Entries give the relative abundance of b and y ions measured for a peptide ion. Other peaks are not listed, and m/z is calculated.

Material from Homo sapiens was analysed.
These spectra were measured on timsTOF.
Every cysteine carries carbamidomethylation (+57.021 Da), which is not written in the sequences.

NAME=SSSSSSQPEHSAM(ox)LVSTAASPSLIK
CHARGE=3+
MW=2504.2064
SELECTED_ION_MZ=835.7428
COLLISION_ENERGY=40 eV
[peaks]
'349.1354' '29' = b4
'373.2809' '45' = y3
'444.2635' '59' = y9²⁺
'460.3130' '33' = y4
'523.1995' '43' = b6
'551.2258' '43' = b11²⁺
'557.3657' '51' = y5
'586.7444' '45' = b12²⁺
'644.3978' '28' = y6
'651.2580' '14' = b7
'660.2621' '27' = b13²⁺
'715.4349' '61' = y7
'716.8041' '100' = b14²⁺
'766.3383' '84' = b15²⁺
'786.4720' '26' = y8
'809.8543' '31' = b16²⁺
'814.9374' '41' = y16²⁺
'887.5197' '34' = y9
'895.8967' '61' = b18²⁺
'927.9851' '39' = y18²⁺
'974.5517' '62' = y10
'992.0144' '45' = y19²⁺
'1035.5304' '31' = y20²⁺
'1073.6201' '15' = y11
'1079.0464' '37' = y21²⁺
'1166.0785' '71' = y23²⁺
'1172.4814' '21' = b12
'1180.0577' '17' = b24²⁺
'1186.7042' '23' = y12
'1404.7767' '14' = y14

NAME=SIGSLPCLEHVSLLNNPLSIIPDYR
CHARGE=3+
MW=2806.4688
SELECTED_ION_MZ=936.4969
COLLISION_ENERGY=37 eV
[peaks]
'338.1823' '82' = y2
'345.1768' '74' = b4
'453.2092' '65' = y3
'458.2609' '100' = b5
'537.3031' '76' = y9²⁺
'550.2620' '78' = y4
'594.3246' '98' = y10²⁺
'651.3461' '67' = y11²⁺
'663.3461' '70' = y5
'697.3608' '69' = b13²⁺
'707.8881' '65' = y12²⁺
'776.4301' '64' = y6
'863.4622' '72' = y7
'867.9458' '39' = b16²⁺
'916.4722' '100' = b17²⁺
'957.4710' '23' = b9
'973.0142' '69' = b18²⁺
'976.5462' '34' = y8
'1016.5302' '30' = b19²⁺
'1073.0723' '42' = b20²⁺
'1073.5990' '30' = y9
'1129.6143' '69' = b21²⁺
'1175.6149' '23' = y20²⁺
'1193.5983' '30' = b11
'1235.6542' '88' = b23²⁺
'1301.6848' '56' = y11
'1304.1836' '67' = y23²⁺
'1393.7144' '62' = b13

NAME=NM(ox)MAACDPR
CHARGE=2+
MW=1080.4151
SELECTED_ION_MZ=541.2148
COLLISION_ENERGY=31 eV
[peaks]
'262.0856' '38' = b2
'272.1717' '78' = y2
'387.1987' '19' = y3
'393.1261' '21' = b3
'464.1632' '23' = b4
'535.2003' '17' = b5
'547.2293' '21' = y4
'618.2664' '42' = y5
'689.3035' '100' = y6
'810.2579' '12' = b7
'820.3440' '22' = y7
'967.3794' '15' = y8